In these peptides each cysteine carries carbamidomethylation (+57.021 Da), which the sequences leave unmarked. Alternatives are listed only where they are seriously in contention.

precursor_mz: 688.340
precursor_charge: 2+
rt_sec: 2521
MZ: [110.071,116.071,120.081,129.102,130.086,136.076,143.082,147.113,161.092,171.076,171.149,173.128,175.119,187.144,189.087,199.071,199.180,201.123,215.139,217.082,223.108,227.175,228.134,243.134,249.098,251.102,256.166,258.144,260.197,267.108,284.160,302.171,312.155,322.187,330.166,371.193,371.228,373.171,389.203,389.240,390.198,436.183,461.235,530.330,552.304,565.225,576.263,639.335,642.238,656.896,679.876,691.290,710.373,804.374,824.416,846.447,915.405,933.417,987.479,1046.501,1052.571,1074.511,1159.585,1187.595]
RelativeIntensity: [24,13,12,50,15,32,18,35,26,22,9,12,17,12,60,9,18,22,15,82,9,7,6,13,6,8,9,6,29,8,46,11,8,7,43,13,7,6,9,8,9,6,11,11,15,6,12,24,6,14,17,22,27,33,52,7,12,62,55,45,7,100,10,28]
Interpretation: STLSYNASYELK
Match confidence: 99%
Competing matches: nothing close
Share of listed intensity explained: 56% | Cleavages seen: 10 of 11 | Protein's organism: Sulfurospirillum multivorans | Precursor neutral mass: 1374.665 Da | Stretches of unproven order: S1-T2
Fragment ions:
147.113: y1
260.197: y2
389.240: y3
552.304: y4
639.335: y5
710.373: y6
824.416: y7
987.479: y8
1074.511: y9
1187.595: y10
189.087: b2
302.171: b3
389.203: b4
129.102: y1-H2O
130.086: y1-NH3
371.228: y3-H2O
171.076: b2-H2O
284.160: b3-H2O
371.193: b4-H2O
161.092: a2
173.128: internal LS-CO
187.144: internal TL-CO
201.123: internal LS
215.139: internal TL
223.108: internal SY-CO
243.134: internal EL
251.102: internal SY
436.183: internal SYNA
136.076: immonium Y

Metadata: Species listed for the study: Sulfurospirillum multivorans and Sulfurospirillum cavolei NBRC 109482. Conditions of this sample: material: cells; extract: crude extract, short SDS gel cleanup. Cleaved with trypsin. Data were collected with HCD fragmentation on Orbitrap Fusion.